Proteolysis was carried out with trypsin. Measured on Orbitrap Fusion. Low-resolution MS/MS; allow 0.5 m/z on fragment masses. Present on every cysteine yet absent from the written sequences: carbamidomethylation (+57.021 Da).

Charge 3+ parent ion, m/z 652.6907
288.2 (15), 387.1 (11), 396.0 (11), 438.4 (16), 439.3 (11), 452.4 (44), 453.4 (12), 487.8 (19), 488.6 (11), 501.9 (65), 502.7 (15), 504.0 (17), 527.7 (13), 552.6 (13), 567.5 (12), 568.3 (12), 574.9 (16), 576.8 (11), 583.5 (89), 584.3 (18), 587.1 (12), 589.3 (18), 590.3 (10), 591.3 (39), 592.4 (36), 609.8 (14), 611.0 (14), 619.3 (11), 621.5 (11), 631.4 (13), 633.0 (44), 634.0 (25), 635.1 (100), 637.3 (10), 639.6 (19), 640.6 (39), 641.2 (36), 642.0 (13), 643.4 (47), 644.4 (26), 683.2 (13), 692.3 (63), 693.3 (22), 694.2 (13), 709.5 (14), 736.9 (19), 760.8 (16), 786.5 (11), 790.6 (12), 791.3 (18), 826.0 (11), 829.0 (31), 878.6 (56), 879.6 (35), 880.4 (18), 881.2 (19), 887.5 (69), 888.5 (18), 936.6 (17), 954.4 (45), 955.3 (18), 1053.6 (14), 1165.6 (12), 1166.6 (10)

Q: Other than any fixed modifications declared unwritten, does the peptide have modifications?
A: Negative.

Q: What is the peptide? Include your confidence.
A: PVNQITHLVYVTSSEIR (99%)

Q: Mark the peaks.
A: 583.5 b10^2+, 501.9 b9^2+, 692.3 y6, 954.4 y8, 633.0 b11^2+, 452.4 b8^2+, 591.3 y5, 693.3 y6 isotope, 955.3 y8 isotope, 791.3 y7, 288.2 y2, 1053.6 y9, 527.7 y9^2+, 683.2 b12^2+, 1165.6 b10, 790.6 b7, 826.0 b15-H2O^2+

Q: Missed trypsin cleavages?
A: No.